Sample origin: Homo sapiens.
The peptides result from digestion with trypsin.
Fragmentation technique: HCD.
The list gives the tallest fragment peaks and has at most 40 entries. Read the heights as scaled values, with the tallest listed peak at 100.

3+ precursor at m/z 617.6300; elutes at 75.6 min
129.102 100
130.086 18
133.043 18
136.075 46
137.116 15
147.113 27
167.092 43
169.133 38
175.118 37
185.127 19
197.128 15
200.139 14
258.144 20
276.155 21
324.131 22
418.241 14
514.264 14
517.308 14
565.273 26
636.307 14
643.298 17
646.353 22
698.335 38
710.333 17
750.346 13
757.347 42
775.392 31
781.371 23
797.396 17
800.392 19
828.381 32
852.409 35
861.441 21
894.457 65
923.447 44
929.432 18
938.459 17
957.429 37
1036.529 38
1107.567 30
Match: LREDENAEPVGTTYQ[Deamidated]K [0.99]
Mods: deamidation on Q15 | Mass error: -0.7 ppm | Explained intensity: 48% | Backbone bonds with an ion: 9 of 15 | From protein: Drebrin (DBN1, Q16643) | Residues: 150-165 | Measured neutral mass: 1849.868 Da | Residues the ladder does not order: L1-D4, G11-Y14
Annotated peaks: [(129.102, "y(1)-H2O"), (130.086, "y(1)-NH3"), (136.075, "imm(Y)"), (147.113, "y(1)"), (258.144, "y(2)-H2O"), (276.155, "y(2)"), (514.264, "b(4)"), (643.298, "b(5)"), (698.335, "y(6)"), (757.347, "b(6)"), (797.396, "y(7)"), (800.392, "a(7)"), (828.381, "b(7)"), (894.457, "y(8)"), (929.432, "a(8)"), (957.429, "b(8)")]